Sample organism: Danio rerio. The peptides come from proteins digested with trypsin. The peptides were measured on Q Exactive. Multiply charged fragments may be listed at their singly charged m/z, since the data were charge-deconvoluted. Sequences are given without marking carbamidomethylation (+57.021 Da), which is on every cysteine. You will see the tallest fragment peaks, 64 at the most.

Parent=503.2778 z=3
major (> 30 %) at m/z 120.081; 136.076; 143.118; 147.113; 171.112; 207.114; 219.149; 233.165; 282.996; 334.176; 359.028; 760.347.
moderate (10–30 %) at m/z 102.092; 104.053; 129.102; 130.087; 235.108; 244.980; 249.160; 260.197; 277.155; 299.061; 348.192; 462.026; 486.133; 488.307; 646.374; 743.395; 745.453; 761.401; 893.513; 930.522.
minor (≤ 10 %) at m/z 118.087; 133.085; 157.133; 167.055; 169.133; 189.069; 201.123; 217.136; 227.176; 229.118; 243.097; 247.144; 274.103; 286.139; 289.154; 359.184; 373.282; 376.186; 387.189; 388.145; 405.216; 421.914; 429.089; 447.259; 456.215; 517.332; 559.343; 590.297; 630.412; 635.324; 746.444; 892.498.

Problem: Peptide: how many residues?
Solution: Number of residues: 14.

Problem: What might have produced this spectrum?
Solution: VAYLMGLNSADLIK (prob. 99%)

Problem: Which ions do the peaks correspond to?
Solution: 147.113 y1 | 260.197 y2 | 373.282 y3 | 488.307 y4 | 559.343 y5 | 646.374 y6 | 930.522 y9 | 171.112 b2 | 334.176 b3 | 447.259 b4 | 635.324 b6 | 129.102 y1-H2O | 130.087 y1-NH3 | 743.395 y7-NH3 | 143.118 a2 | 274.103 SAD internal | 348.192 AYL internal | 387.189 SADL internal | 388.145 NSAD internal | 104.053 imm(M) | 136.076 imm(Y)

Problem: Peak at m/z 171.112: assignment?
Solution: The ion b2 accounts for m/z 171.112: the first 2 residues (VA), charge 1+.

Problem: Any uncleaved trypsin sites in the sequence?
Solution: Zero.

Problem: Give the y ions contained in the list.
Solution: y1, y2, y3, y4, y5, y6 and y9.

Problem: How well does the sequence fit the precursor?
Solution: Theoretical m/z = 503.2778, thus error = 0.0 ppm.